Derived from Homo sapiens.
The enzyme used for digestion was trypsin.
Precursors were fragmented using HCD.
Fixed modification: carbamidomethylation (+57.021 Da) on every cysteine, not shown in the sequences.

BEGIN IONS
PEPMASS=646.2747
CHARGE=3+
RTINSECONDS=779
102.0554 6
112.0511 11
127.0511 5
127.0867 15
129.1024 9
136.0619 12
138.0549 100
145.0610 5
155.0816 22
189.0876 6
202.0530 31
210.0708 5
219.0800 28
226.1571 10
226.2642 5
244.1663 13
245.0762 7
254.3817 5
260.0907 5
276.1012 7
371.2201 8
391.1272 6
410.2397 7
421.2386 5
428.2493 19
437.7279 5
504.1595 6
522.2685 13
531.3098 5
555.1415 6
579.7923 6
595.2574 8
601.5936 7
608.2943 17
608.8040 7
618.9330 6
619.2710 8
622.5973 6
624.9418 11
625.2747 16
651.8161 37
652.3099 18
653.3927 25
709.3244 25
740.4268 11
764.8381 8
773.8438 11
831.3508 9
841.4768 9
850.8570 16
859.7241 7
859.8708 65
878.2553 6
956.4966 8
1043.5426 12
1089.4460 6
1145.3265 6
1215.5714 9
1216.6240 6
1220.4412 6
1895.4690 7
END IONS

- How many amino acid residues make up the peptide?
  19 residues.

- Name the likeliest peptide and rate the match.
  AM[+15.9949]GDEDSGDSDTSPKPSPK, probability 99%

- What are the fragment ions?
  y17^2 859.8708
y13^2 651.8161
b2 219.0800
y6 653.3927
y14^2 709.3244
b2-CH4SO 155.0816
y4 428.2493
y12^2 608.2943
precursor-CH4SO^3 M+1 625.2747
y17-H2O^2 850.8570
y2 244.1663
y10^2 522.2685
y10 1043.5426
precursor-CH4SO^3 624.9418
y15^2 773.8438
y7 740.4268
y8 841.4768
y1-H2O 129.1024
y12 1215.5714
y16^2 831.3508
y9 956.4966
y15-H2O^2 764.8381
int DE 245.0762
y4-H2O 410.2397
b3 276.1012
b4 391.1272
y11^2 579.7923
Imm-E 102.0554
y18^3 622.5973
int TS 189.0876
y8^2 421.2386
int SG 145.0610
int SG-H2O 127.0511